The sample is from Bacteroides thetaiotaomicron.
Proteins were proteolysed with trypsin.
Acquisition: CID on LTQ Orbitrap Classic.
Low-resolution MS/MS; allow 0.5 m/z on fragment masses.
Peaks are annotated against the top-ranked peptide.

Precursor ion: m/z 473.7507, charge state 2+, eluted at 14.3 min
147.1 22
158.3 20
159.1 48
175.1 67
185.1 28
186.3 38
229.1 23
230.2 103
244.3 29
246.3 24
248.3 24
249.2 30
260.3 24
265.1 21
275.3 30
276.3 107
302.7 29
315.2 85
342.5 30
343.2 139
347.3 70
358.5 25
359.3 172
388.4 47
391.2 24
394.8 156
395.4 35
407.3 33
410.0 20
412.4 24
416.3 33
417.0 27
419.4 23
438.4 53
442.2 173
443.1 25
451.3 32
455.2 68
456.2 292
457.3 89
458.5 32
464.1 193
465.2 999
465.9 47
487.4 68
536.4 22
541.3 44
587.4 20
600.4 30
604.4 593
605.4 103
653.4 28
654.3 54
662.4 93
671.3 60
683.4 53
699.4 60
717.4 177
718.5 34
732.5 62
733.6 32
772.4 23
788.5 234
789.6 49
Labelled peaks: 175.1 = y1 | 276.3 = y2 | 347.3 = y3 | 604.4 = y5 | 717.4 = y6 | 359.3 = y6²⁺ | 788.5 = y7 | 394.8 = y7²⁺ | 159.1 = b2 | 230.2 = b3 | 343.2 = b4 | 600.4 = b6 | 671.3 = b7 | 772.4 = b8 | 587.4 = y5-NH3 | 653.4 = b7-H2O | 465.2 = prec-H2O²⁺ | 605.4 = y5 M+1 | 718.5 = y6 M+1 | 789.6 = y7 M+1
Suggested sequence: SAAIQEATR
ID confidence: almost certain
Modifications: none
Molecular formula: C38H67N13O15
Monoisotopic mass: 945.4880 Da
Intensity explained: 59%
Cleavages seen: 6 of 8
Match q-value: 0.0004
Observed mass: 945.487 Da
Order not shown by the fragments: S1-A2, Q5-E6